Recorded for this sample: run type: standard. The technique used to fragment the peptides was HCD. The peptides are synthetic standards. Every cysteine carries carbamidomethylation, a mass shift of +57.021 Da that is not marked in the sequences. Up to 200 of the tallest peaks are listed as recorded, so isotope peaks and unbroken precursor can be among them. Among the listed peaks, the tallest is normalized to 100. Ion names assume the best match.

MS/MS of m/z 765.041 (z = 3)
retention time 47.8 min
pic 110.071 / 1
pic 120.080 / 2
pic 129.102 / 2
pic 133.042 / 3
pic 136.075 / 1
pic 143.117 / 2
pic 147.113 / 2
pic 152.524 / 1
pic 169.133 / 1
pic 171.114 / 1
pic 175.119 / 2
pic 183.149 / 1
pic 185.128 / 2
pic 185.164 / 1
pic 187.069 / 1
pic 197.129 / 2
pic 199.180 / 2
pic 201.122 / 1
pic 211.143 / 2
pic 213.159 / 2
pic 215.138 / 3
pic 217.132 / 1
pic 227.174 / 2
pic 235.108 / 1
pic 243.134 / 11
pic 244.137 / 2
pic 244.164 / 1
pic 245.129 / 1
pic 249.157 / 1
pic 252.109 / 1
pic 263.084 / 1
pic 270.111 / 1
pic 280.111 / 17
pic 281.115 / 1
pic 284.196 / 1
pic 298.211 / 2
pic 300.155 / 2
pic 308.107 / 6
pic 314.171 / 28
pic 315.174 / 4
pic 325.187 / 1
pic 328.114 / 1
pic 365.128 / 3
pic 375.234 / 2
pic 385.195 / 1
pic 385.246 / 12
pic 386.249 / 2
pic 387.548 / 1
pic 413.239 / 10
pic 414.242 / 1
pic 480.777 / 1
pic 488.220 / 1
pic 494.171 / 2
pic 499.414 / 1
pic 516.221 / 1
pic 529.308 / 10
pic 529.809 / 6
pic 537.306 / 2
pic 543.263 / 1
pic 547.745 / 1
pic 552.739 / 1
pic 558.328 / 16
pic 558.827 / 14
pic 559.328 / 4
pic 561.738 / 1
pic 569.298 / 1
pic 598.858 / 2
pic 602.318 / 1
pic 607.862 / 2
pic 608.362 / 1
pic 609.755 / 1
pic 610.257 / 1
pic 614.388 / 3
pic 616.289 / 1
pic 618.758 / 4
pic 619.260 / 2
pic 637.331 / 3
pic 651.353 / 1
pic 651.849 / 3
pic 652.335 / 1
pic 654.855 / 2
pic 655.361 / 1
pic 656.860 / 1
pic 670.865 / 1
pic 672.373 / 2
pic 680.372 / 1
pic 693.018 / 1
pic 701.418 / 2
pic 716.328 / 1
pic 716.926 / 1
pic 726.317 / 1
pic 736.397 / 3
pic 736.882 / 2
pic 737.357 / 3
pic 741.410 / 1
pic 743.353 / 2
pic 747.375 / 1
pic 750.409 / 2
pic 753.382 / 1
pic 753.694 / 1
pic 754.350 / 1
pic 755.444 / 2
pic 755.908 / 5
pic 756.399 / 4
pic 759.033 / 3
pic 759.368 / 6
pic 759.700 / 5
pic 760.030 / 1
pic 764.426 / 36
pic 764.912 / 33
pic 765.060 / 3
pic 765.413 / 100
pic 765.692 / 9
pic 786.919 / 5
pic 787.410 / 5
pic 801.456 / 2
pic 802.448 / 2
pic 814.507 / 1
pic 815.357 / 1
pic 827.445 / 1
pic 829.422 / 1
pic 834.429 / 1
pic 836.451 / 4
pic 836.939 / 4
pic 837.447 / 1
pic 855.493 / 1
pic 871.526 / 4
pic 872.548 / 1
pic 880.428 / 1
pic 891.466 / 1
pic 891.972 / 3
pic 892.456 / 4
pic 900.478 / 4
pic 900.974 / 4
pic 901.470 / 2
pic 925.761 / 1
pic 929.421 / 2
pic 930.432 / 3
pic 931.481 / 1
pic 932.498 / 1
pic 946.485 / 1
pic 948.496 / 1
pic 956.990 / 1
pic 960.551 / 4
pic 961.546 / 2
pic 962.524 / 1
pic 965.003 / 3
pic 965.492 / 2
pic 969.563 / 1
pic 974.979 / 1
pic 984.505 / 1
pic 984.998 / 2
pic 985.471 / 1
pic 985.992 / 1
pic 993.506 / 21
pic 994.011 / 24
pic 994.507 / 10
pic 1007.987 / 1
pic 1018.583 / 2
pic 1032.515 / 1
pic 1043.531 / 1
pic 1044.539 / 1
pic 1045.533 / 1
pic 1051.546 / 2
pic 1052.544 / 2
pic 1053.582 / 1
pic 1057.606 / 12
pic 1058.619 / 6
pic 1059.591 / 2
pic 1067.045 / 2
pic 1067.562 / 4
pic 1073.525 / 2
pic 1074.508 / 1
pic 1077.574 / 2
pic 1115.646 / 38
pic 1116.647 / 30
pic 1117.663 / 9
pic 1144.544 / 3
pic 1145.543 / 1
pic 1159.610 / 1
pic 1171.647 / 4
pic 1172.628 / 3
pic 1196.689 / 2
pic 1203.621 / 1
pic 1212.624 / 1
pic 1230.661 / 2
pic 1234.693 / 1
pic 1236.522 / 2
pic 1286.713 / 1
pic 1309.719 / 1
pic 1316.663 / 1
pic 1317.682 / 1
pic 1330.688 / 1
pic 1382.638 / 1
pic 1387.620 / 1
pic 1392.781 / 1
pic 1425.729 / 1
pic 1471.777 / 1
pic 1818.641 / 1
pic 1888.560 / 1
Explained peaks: y1 +R 175.119, y3 +LS 375.234, y5 +FD 637.331, y6 +L 750.409, y8 +PL 960.551, y8²⁺ 480.777, y9 +P 1057.606, y9²⁺ 529.308, y10 +N 1171.647, y11²⁺ +H 654.855, y12 +Y 1471.777, y12²⁺ 736.397, y13²⁺ +T 786.919, y14²⁺ +V 836.451, y15²⁺ +Q 900.478, y16²⁺ +E 965.003, y17²⁺ +G 993.506, y18²⁺ +F 1067.045, b2 +CF 308.107, b3 +G 365.128, b4 +E 494.171, b9²⁺ 561.738, b10 +N 1236.522, b10²⁺ 618.758, y2-NH3 245.129, y14-H2O²⁺ 827.445, y15-H2O²⁺ 891.466, y15-NH3²⁺ 891.972, y17-H2O²⁺ 984.505, y17-NH3²⁺ 984.998, b9-H2O²⁺ 552.739, b10-H2O²⁺ 609.755, b17-NH3²⁺ 1007.987, a1 133.042, a2 280.111, precursor-H2O³⁺ 759.033, precursor-NH3³⁺ 759.368, internal-TYHN 516.221, imm(H) 110.071, imm(F) 120.080, imm(Y) 136.075, a2 13C 281.115, y9²⁺ 13C 529.809, b10-H2O²⁺ 13C 610.257, b10²⁺ 13C 619.260, y11²⁺ 13C 655.361, precursor-NH3³⁺ 13C 759.700, precursor-NH3³⁺ 13C2 760.030, y15²⁺ 13C 900.974, y15²⁺ 13C2 901.470, y8 13C 961.546, y17²⁺ 13C 994.011, y17²⁺ 13C2 994.507
Proposed peptide: CFGEQVTYHNPPLLFDLSR
Est. probability: 0.99
Elemental formula: C104H153N27O30S
Calculated mass: 2292.0997 Da
Explained intensity: 27%
Measured neutral mass: 2292.101 Da